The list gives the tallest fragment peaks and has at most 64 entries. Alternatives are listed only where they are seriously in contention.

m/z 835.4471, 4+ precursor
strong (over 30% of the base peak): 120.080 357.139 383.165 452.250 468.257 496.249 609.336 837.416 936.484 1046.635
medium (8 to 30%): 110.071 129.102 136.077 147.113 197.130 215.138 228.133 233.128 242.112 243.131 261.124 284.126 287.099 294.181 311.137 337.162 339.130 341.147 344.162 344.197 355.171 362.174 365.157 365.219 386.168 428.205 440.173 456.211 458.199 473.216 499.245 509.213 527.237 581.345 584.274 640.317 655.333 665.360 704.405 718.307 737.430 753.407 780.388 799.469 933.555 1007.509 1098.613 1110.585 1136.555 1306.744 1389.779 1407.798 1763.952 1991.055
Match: SGTHIIKPVLPYTPGSDVAGVIEAVGDNVSAFK [high, 99%]
Modifications: none | Molecular formula: C151H240N38O47 | Calculated monoisotopic mass: 3337.7558 Da | Matched intensity: 78% | Bond coverage: 20 of 32 | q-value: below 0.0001 | Measured neutral mass: 3337.759 Da | Residues the ladder does not order: S1-H4, P8-V9, P11-Y12, P14-D17, V18-G20, V21-I22, N28-V29
Marked peaks:
y1: 147.11
y2: 294.18
y3: 365.22
y4: 452.25
y6: 665.36
y7: 780.39
y8: 837.42
y9: 936.48
y10: 1007.51
y11: 1136.56
b4: 383.17
b5: 496.25
b6: 609.34
b7: 737.43
b9: 933.56
b10: 1046.64
b12: 1306.74
b13: 1407.80
b13^2: 704.41
b17: 1763.95
b20: 1991.06
y1-H2O: 129.10
b4-H2O: 365.16
b13-H2O: 1389.78
a4: 355.17
a5: 468.26
a6: 581.35
int. PV: 197.13
int. VAG: 228.13
int. PY-CO: 233.13
int. PGS: 242.11
int. PY: 261.12
int. GDN: 287.10
int. PYT-H2O: 344.16
int. PGSD: 357.14
int. PYT: 362.17
int. VGDN: 386.17
int. PGSDV: 456.21
imm H: 110.07
imm F: 120.08
imm Y: 136.08

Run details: The sample material stems from Oryctolagus cuniculus cuniculus. Experimental condition: strain: paternal line R; material: spermatozoa. For digestion, trypsin was used. Note that the instrument was TripleTOF 5600.